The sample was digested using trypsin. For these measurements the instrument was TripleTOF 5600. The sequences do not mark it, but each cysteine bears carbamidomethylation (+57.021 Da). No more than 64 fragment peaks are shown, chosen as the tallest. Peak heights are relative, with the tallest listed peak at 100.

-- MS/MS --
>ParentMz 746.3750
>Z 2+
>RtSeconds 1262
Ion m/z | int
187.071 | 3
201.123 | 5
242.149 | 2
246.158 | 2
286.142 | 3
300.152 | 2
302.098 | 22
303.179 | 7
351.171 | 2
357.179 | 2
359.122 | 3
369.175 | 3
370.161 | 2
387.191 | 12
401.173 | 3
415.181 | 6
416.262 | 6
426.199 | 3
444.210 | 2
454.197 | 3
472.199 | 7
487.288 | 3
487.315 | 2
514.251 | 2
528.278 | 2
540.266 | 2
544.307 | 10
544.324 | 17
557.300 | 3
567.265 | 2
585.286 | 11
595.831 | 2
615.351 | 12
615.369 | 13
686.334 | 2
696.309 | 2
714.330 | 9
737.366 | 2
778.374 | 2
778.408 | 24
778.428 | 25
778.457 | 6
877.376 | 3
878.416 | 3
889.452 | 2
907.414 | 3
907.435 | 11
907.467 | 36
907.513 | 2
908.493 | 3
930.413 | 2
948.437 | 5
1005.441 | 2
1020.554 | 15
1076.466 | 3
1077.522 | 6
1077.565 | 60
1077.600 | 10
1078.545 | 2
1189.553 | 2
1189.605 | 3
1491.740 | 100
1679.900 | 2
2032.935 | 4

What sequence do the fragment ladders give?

In neutral form, the 2+ precursor at m/z 746.3750 has a mass of 1490.735 Da.

The y ions, taken from the C-terminus, build up from water plus a proton (19.018):
y2 246.158: +227.140 = possibly A + R, or L/I + N, or Q + V (order not shown)
y3 303.179: +57.021 = G
y4 416.262: +113.083 = L/I
y ion 544.324: +128.062 = possibly Q, or A + G (order not shown)
y ion 615.351: +71.027 = A
y ion 778.428: +163.077 = Y
y ion 907.467: +129.039 = E
y ion 1020.554: +113.087 = L/I
y ion 1077.565: +57.011 = G
The last y ion falls 414.18 short of MH+, which corresponds to a gap that this step does not resolve

Here is the b series, read from the N-terminus and starting from a proton (1.007):
b ion 187.071: +186.064 = possibly W, or A + D, or E + G (order not shown)
b ion 302.098: +115.027 = D
b ion 415.181: +113.083 = L/I
b ion 472.199: +57.018 = G
b ion 585.286: +113.087 = L/I
b ion 714.330: +129.044 = E
b ion 877.376: +163.046 = Y
b ion 1005.441: +128.065 = possibly Q, or A + G (order not shown)
b ion 1189.553: +184.112 = possibly A + L/I (order not shown)
From the last b ion to the whole peptide (MH+ - H2O): 284.18 = possibly K + R, or Q + R (order not shown)

Joining the ladders at b 1005.441 and y 544.324: 57.01 = G
Joining the ladders at b 1005.441 and y 416.262: 71.05 = A

Result: [gap 186.064]DLGLEYAGALG[gap 227.140], incomplete where a mass is shown. L stands for leucine or isoleucine, which have the same mass.

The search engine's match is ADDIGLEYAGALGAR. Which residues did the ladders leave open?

186.064 Da is AD, whose residues add up to 186.064.
227.140 Da is AR, whose residues add up to 227.138.
The whole peptide comes to 1490.737 Da, against 1490.735 measured.

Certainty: very high
Interpreted peaks:
246.158,y2
303.179,y3
416.262,y4
544.324,y6
615.351,y7
778.428,y8
907.467,y9
1020.554,y10
1077.565,y11
595.831,y12²⁺
187.071,b2
302.098,b3
415.181,b4
472.199,b5
585.286,b6
714.330,b7
877.376,b8
948.437,b9
1005.441,b10
1189.553,b12
889.452,y9-H2O
454.197,b5-H2O
696.309,b7-H2O
930.413,b9-H2O
444.210,a5
686.334,a7
737.366,parent-H2O²⁺
1491.740,parent
242.149,internal-GAL
286.142,internal-DIG